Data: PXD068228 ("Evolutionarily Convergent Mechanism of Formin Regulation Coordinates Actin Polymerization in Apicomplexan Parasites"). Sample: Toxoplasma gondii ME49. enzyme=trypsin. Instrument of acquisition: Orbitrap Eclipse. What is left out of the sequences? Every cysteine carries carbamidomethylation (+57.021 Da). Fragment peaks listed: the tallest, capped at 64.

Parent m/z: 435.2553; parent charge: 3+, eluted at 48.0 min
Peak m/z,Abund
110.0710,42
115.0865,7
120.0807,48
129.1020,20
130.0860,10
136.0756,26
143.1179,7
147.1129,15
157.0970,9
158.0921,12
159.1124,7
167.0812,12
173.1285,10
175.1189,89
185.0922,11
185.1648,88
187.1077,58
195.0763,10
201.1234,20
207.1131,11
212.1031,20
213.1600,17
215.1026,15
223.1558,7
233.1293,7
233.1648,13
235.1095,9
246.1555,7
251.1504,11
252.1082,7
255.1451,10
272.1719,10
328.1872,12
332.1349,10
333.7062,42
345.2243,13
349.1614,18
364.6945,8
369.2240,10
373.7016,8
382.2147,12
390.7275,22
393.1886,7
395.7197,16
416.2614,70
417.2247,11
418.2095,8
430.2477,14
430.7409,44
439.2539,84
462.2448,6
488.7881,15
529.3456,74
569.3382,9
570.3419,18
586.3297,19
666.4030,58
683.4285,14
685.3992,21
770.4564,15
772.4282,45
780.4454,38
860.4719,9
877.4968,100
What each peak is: 175.12: y1, 246.16: y2, 345.22: y3, 416.26: y4, 529.35: y5, 666.40: y6, 333.71: y6(2+), 780.45: y7, 390.73: y7(2+), 877.50: y8, 439.25: y8(2+), 488.79: y9(2+), 213.16: b2, 328.19: b3, 158.09: y1-NH3, 382.21: y7-NH3(2+), 860.47: y8-NH3, 430.74: y8-NH3(2+), 185.16: a2, 187.11: internal VD-CO, 212.10: internal PN, 215.10: internal VD, 223.16: internal HL-CO, 251.15: internal HL, 252.11: internal NH, 349.16: internal PNH, 462.24: internal PNHL, 110.07: H immonium
Call: LVDVPNHLAVAR
Probability: 0.99
Modifications: none; Calculated monoisotopic mass: 1302.7408 Da; Precursor mass error: +2.5 ppm; Intensity explained: 66%; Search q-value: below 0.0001; Protein's organism: Toxoplasma gondii; Precursor neutral mass: 1302.744 Da